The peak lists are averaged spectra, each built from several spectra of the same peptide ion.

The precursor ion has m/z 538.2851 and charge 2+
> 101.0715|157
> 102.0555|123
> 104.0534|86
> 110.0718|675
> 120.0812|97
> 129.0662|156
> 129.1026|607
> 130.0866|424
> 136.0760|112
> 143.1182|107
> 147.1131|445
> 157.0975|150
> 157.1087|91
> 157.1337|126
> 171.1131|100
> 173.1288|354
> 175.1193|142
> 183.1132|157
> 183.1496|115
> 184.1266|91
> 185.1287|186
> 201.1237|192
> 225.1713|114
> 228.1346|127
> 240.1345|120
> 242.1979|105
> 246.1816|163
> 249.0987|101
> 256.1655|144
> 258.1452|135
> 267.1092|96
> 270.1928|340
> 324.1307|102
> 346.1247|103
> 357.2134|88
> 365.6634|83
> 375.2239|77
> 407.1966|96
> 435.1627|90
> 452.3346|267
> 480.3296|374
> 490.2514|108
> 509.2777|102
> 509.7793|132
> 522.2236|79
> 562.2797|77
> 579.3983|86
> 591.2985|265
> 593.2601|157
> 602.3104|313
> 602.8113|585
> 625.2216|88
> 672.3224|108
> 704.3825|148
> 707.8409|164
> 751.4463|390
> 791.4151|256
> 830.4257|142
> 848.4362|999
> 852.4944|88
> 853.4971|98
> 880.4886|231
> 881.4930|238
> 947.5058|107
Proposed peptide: GAVGSLTDEVK
Est. probability: 99%
Not ruled out: none close
PTMs: none
Intensity explained: 39%
Cleavages seen: 10 of 10
Order taken from the database: none
Assigned peaks: 101.0715 -> a2, 102.0555 -> E immonium, 129.0662 -> b2, 129.1026 -> y1-H2O, 130.0866 -> y1-NH3, 147.1131 -> y1, 228.1346 -> b3, 240.1345 -> internal-GSL-H2O, 246.1816 -> y2, 258.1452 -> internal-GSL, 346.1247 -> internal-TDE, 357.2134 -> y3-H2O, 375.2239 -> y3, 490.2514 -> y4, 509.7793 -> y10^2+, 591.2985 -> y5, 704.3825 -> y6, 791.4151 -> y7, 830.4257 -> y8-H2O, 848.4362 -> y8, 947.5058 -> y9

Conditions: The biological source of the sample is Escherichia coli. Fragmented using HCD.